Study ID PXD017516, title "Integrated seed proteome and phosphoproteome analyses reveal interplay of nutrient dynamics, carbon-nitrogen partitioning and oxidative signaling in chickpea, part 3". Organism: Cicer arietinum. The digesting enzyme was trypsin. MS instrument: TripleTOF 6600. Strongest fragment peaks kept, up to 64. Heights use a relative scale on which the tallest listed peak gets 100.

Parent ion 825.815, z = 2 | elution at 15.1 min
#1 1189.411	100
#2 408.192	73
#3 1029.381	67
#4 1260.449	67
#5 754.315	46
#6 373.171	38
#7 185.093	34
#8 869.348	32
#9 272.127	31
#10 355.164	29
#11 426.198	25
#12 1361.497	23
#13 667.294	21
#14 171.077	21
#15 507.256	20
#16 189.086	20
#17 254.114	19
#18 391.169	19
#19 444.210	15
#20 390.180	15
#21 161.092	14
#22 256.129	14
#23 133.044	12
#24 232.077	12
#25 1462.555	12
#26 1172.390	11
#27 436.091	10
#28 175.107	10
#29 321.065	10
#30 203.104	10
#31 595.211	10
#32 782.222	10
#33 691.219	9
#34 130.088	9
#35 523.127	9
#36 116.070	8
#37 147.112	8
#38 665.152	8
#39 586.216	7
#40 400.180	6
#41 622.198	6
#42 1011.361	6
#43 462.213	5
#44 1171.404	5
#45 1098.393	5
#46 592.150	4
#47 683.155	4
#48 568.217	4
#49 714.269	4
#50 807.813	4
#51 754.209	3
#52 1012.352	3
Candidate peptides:
1) STTTAC(cam)C(cam)DSC(cam)VC(cam)TK, probability 0.99
Bonds covered: 11 of 13
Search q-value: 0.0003
Source protein: Bowman-Birk type proteinase inhibitor-like (LOC101502102, A0A1S2XQ25)
Location: 51-64
Protein's organism: Cicer arietinum
Stretches of unproven order: S1-T2, C12-T13
What each peak is:
| m/z | ion |
|---|---|
| 1189.41 | y9 |
| 408.19 | y3 |
| 1029.38 | y8 |
| 1260.45 | y10 |
| 754.32 | y6 |
| 373.17 | b4-H2O |
| 185.09 | internal TT-H2O |
| 869.35 | y7 |
| 272.13 | b3-H2O |
| 1361.50 | y11 |
| 667.29 | y5 |
| 171.08 | b2-H2O |
| 507.26 | y4 |
| 189.09 | b2 |
| 391.17 | y3-NH3 |
| 444.21 | b5-H2O |
| 390.18 | y3-H2O |
| 161.09 | a2 |
| 133.04 | C(cam) immonium |
| 232.08 | internal AC(cam) |
| 1462.56 | y12 |
| 1172.39 | y9-NH3 |
| 175.11 | internal TT-CO |
| 203.10 | internal TT |
| 595.21 | y9^2+ |
| 130.09 | y1-NH3 |
| 523.13 | internal C(cam)C(cam)DS |
| 147.11 | y1 |
| 1011.36 | y8-H2O |
| 462.21 | b5 |
| 1171.40 | y9-H2O |
| 1012.35 | y8-NH3 |